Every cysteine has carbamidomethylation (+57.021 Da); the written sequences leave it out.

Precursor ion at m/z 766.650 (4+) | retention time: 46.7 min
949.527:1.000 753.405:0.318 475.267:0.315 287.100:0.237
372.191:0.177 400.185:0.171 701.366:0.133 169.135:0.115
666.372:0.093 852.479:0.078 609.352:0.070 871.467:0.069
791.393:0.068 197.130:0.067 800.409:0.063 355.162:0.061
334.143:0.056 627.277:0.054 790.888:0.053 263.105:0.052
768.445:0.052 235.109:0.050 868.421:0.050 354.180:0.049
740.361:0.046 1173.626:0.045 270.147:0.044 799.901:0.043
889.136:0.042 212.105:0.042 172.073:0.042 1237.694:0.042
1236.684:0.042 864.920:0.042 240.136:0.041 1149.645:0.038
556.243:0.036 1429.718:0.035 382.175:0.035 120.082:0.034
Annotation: 609.352 = y5+; 666.372 = y6+ +G; 753.405 = y7+ +S; 852.479 = y8+ +V; 949.527 = y9+ +P; 475.267 = y9++; 1149.645 = y11+ +TV; 1236.684 = y12+ +S; 169.135 = internal VP-CO; 197.130 = internal VP; 235.109 = internal DF-CO; 263.105 = internal DF; 334.143 = internal DFA; 120.082 = Imm-F; 1237.694 = y12+ isotope
Assignment: [+42.0106]-HRGAEIVADTFRDFAVSTVPVSGPSHLR (prob. 0.90)
Molecular formula: C135H211N41O41
Calculated mass: 3062.5686 Da
Source protein: Putative hydrolase DDAH2 (DDAH2, O95865)

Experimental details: Sample: Homo sapiens. Fragmentation used: HCD.